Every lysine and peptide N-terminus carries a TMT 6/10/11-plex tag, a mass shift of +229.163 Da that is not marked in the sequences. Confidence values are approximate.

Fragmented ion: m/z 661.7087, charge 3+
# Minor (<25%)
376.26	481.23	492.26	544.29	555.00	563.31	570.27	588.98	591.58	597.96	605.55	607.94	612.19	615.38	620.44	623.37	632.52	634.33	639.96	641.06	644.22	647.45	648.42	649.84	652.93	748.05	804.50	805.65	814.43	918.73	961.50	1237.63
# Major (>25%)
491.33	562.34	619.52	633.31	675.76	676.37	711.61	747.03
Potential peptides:
- ILNPFFM[Oxidation]EIAADK (almost certain, 99%)
Modified residues: oxidation on M7 | Formula: C87[13C]8H149N17[15N]2O24S | Error: +4.5 ppm | Cleavages seen: 9 of 12 | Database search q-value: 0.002 | Protein's organism: Homo sapiens
Peak assignments:
711.61,b10 2+
747.03,b11 2+
619.52,b8 2+
633.31,y4
491.33,y2
562.34,y3
675.76,b9 2+
376.26,y1
555.00,b7 2+
804.50,b12 2+
634.33,y4 M+1
961.50,b6
570.27,b3
814.43,b5
563.31,y3 M+1
649.84,y9-H2O 2+
615.38,y4-H2O
481.23,b6 2+
492.26,y2 M+1
544.29,y3-H2O
1237.63,b8

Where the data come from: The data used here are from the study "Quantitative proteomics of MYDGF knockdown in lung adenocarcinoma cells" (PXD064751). Sample species: Homo sapiens. The study examines which biological processes MYDGF regulates in lung cells, following its identification as a candidate regulator in EGFR wild-type lung adenocarcinoma. Cells from a normal lung fibroblast line, an EGFR wild-type and an EGFR-mutant adenocarcinoma line were treated with control or MYDGF siRNA and compared by TMT 6-plex proteomics. All six runs are strong cation exchange fractions of one pooled TMT mix. The enzyme used for digestion was trypsin. Instrument: Orbitrap Fusion Lumos; fragmentation: CID. Fragments were measured at unit resolution, so match them within 0.5 m/z.